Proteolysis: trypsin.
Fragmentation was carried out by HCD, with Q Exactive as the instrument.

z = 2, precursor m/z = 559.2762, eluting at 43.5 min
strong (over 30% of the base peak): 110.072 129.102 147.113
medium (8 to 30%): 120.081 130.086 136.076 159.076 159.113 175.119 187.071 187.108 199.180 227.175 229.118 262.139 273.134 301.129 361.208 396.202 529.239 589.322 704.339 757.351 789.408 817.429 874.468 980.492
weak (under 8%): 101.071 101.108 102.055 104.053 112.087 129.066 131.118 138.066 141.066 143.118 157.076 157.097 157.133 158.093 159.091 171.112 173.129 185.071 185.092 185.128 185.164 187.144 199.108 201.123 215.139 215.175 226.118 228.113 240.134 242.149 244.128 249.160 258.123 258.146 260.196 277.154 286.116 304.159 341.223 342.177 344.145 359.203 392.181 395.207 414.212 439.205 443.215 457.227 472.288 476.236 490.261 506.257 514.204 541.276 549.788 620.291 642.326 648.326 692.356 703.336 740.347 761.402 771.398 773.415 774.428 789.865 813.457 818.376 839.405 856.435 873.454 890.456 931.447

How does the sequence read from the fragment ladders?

In neutral form, the 2+ precursor at m/z 559.2762 has a mass of 1116.538 Da.

y series, C-terminal end first, starting from the mass of water plus a proton (19.018):
y1 147.113: +128.095 = K
y2 262.139: +115.026 = D
y3 361.208: +99.069 = V
y4 476.236: +115.028 = D
y5 589.322: +113.086 = L/I
y6 704.339: +115.017 = D
y7 817.429: +113.090 = L/I
y8 980.492: +163.063 = Y
Remainder from the last y ion to MH+: 137.05 = H

The b-ion series, read from the N-terminus, with a start of 1.007 (one proton):
b2 301.129: +300.122 = a gap that may be H + Y, or N + W (this step gives no order)
b3 414.212: +113.083 = L/I
b4 529.239: +115.027 = D
b5 642.326: +113.087 = L/I
b6 757.351: +115.025 = D
Mass difference, last b ion to MH+ minus H2O: 342.18 = a gap that may be R + W (this step gives no order)

The match is HYLDLDVDK (calculated mass 1116.545 Da). Note that the steps do not separate L from I.

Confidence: 0.90
Peak labels: 101.108: imm. K, 110.072: imm. H, 129.102: y1-H2O, 130.086: y1-NH3, 136.076: imm. Y, 147.113: y1, 201.123: int LD-CO, 229.118: int LD, 244.128: y2-H2O, 249.160: int YL-CO, 262.139: y2, 273.134: a2, 277.154: int YL, 301.129: b2, 344.145: int DLD, 361.208: y3, 392.181: int YLD, 396.202: b3-H2O, 414.212: b3, 443.215: int DLDV, 457.227: int LDLD, 476.236: y4, 529.239: b4, 589.322: y5, 642.326: b5, 704.339: y6, 757.351: b6, 817.429: y7, 980.492: y8